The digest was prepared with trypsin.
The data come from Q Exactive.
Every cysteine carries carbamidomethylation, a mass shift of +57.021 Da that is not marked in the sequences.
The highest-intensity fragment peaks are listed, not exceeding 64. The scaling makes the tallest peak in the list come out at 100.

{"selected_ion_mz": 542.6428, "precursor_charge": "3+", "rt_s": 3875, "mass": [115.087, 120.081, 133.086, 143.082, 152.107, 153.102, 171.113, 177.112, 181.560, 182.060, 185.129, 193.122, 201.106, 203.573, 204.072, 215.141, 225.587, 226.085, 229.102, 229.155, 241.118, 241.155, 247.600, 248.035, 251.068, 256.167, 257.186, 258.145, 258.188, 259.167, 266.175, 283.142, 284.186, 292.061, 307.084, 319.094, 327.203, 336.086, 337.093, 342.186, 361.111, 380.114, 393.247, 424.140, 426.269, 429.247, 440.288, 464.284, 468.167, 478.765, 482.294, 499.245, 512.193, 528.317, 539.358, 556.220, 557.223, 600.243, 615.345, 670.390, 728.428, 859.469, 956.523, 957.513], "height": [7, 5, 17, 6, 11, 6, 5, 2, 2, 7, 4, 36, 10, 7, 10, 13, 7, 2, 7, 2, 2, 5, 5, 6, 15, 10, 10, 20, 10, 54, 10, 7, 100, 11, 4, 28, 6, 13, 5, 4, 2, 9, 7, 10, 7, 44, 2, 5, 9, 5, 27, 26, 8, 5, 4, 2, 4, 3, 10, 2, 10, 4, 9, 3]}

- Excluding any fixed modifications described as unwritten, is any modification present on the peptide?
  None to report.

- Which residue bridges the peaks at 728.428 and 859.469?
  Gap: 131.041 | Match: methionine (M) | Residue mass: 131.040

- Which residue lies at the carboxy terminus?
  Lysine, i.e. K.

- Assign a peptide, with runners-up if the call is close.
  AALAVLMPMLSVPGQK, 0.99

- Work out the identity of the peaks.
  a2 (115.087), b2 (143.082), b3 (256.167), y2-NH3 (258.145), internal PGQ (283.142), b4 (327.203), internal LMP (342.186), b5 (426.269), y4 (429.247), y9 2+ (478.765), y5 (528.317), b6 (539.358), y6 (615.345), b7 (670.390), y7 (728.428), y8 (859.469), y9 (956.523)